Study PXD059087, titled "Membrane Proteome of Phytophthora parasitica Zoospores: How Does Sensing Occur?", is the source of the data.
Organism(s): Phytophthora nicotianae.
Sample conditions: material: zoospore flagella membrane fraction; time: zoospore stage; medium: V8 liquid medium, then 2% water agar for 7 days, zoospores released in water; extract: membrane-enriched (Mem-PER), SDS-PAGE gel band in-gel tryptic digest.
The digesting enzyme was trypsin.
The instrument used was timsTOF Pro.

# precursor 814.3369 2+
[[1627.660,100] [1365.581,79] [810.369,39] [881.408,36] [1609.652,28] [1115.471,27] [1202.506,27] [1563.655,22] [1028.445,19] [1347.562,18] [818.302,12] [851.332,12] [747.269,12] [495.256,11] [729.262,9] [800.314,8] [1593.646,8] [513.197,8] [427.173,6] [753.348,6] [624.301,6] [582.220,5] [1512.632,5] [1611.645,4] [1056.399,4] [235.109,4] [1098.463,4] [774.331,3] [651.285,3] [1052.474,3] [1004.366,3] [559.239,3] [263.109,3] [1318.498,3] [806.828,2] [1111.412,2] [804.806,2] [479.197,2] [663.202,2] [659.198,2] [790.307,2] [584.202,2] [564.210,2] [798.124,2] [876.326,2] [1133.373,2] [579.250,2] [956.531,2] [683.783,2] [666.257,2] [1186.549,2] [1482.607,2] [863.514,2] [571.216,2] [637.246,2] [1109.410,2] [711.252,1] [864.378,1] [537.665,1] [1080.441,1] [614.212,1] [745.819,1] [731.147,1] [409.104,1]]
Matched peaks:
- 495.26: y4
- 624.30: y5 +E
- 753.35: y6 +E
- 810.37: y7 +G
- 881.41: y8 +A
- 1028.45: y9 +M(ox)
- 1115.47: y10 +S
- 1202.51: y11 +S
- 1365.58: y12 +Y
- 1512.63: y13 +F
- 513.20: b4
- 747.27: b6 +SM(ox)
- 818.30: b7 +A
- 1004.37: b9 +GE
- 1318.50: b12 +ENA
- 864.38: y8-17
- 1347.56: y12-18
- 582.22: b5-18
- 729.26: b6-18
- 235.11: a2
- 790.31: a7
- 1627.66: precursor
Putative peptide: DFYSSM(ox)AGEENAYK 0.99
Modified residues: oxidation on M6; Molecular formula: C70H98N16O27S; Error: +5.2 ppm; Intensity explained: 73%; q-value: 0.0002